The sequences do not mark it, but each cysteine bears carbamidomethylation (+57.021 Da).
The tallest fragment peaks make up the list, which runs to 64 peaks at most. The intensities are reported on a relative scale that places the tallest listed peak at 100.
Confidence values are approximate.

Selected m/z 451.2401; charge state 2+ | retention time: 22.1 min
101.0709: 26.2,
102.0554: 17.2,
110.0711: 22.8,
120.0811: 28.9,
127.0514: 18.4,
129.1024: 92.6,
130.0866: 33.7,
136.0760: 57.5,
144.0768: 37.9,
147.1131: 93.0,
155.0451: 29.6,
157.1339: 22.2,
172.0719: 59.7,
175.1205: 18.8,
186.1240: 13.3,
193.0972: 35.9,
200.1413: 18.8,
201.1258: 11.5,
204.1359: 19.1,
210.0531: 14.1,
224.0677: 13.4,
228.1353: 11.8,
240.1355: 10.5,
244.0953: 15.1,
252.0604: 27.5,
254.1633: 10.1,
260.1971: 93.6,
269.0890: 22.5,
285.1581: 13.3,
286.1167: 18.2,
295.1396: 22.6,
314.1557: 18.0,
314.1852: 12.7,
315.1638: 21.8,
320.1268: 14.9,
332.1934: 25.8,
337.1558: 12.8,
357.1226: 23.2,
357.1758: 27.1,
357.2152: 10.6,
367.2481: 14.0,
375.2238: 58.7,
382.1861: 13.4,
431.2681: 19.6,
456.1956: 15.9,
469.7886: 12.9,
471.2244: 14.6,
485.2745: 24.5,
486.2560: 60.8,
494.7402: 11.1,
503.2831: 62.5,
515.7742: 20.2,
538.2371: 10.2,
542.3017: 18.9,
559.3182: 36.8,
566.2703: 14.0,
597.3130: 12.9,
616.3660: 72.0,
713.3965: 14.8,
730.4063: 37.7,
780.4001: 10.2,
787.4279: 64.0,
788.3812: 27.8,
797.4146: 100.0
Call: NGNLQDLK, 0.99
Calculated mass: 900.4665 Da
Error: -0.9 ppm
Cleavages seen: 7 of 7
Protein: Cold shock domain-containing protein E1 (CSDE1, O75534)
Protein positions: 57-64
Species: Homo sapiens
Neutral mass: 900.466 Da
Peptide ends: one end was not made by the enzyme
Residues whose order the peaks leave open: none
Peak assignments: [(147.1131, "y1"), (260.1971, "y2"), (375.2238, "y3"), (503.2831, "y4"), (616.3660, "y5"), (730.4063, "y6"), (787.4279, "y7"), (172.0719, "b2"), (286.1167, "b3"), (129.1024, "y1-H2O"), (130.0866, "y1-NH3"), (357.2152, "y3-H2O"), (485.2745, "y4-H2O"), (486.2560, "y4-NH3"), (155.0451, "b2-NH3"), (269.0890, "b3-NH3"), (144.0768, "a2"), (200.1413, "int NL-CO"), (228.1353, "int NL"), (244.0953, "int QD"), (285.1581, "int GNL"), (357.1758, "int LQD"), (101.0709, "imm. Q")]

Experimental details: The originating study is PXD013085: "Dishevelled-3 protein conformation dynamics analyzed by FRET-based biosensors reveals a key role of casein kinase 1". Sample origin: Homo sapiens. Sample details: strain: HEK293; material: immunoprecipitated FLAG-DVL3 gel band from cells; genotype: FLAG-DVL3 overexpression; extract: TiO2 phosphopeptide enrichment; method: nanoLC-MS/MS DDA HCD, 65 min gradient. Peptides were generated by digestion with trypsin. Fragmented by HCD.